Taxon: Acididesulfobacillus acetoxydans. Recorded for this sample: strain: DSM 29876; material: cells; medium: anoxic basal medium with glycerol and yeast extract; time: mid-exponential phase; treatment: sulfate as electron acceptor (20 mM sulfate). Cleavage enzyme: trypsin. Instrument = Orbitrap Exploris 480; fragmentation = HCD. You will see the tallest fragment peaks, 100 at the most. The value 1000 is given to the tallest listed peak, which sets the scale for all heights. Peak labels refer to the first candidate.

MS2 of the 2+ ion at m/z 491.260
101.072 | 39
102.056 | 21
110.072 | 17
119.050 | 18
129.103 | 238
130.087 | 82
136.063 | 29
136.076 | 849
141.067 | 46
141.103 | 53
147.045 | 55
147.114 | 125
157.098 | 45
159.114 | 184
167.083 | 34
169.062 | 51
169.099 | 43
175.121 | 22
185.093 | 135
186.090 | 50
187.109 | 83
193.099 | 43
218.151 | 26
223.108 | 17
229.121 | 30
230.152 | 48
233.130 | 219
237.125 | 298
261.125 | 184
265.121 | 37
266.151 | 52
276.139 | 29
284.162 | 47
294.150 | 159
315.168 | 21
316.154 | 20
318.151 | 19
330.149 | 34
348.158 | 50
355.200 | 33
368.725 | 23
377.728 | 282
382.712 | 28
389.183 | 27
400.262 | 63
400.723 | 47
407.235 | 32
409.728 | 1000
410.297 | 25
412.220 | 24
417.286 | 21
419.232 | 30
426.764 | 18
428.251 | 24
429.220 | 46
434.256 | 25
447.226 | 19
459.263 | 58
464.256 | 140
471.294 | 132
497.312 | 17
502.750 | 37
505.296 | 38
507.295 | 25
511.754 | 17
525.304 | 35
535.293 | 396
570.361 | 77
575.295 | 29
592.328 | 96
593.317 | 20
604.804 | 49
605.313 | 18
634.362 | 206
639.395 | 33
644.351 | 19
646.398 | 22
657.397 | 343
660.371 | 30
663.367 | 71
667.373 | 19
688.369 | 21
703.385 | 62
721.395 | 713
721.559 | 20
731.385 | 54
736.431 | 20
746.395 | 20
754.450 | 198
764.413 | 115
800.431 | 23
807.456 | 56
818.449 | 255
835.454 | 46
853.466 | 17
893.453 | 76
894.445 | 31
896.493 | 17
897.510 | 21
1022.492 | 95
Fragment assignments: 147.114 is y1 | 294.150 is y2 | 407.235 is y3 | 464.256 is y4 | 535.293 is y5 | 634.362 is y6 | 721.395 is y7 | 818.449 is y8 | 409.728 is y8²⁺ | 261.125 is b2 | 348.158 is b3 | 447.226 is b4 | 688.369 is b7 | 129.103 is y1-H2O | 130.087 is y1-NH3 | 230.152 is y2-CH4SO | 276.139 is y2-H2O | 471.294 is y5-CH4SO | 570.361 is y6-CH4SO | 657.397 is y7-CH4SO | 703.385 is y7-H2O | 754.450 is y8-CH4SO | 800.431 is y8-H2O | 377.728 is y8-CH4SO²⁺ | 400.723 is y8-H2O²⁺ | 330.149 is b3-H2O | 429.220 is b4-H2O | 233.130 is a2 | 419.232 is a4 | 660.371 is a7 | 459.263 is prec-CH4SO²⁺ | 157.098 is int. PS-CO | 159.114 is int. SV-CO | 167.083 is int. PS-H2O | 169.099 is int. SV-H2O | 185.093 is int. PS | 187.109 is int. SV | 266.151 is int. PSV-H2O | 284.162 is int. PSV | 315.168 is int. SVAG | 318.151 is int. GIM(+15.99) | 355.200 is int. PSVA | 412.220 is int. PSVAG | 525.304 is int. PSVAGI | 136.076 is immonium Y
Top candidate: YPSVAGIM(+15.99)K (99%)
Modifications: oxidation on M8; Calculated mass: 980.5001 Da; Share of listed intensity explained: 76%; Backbone bonds with an ion: 8 of 8; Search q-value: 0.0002; From protein: Electron transfer flavoprotein subunit beta (DEACI_0459, A0A8S0X370); Location: 187-195; Order not shown by the fragments: none
Probably mixed in: TYSVEETASAMRK, charge 3, m/z 491.57; its peaks: 265.121 is b2 | 434.256 is y3 | 505.296 is y4 | 592.328 is y5 | 663.367 is y6 | 764.413 is y7 | 893.453 is y8 | 1022.492 is y9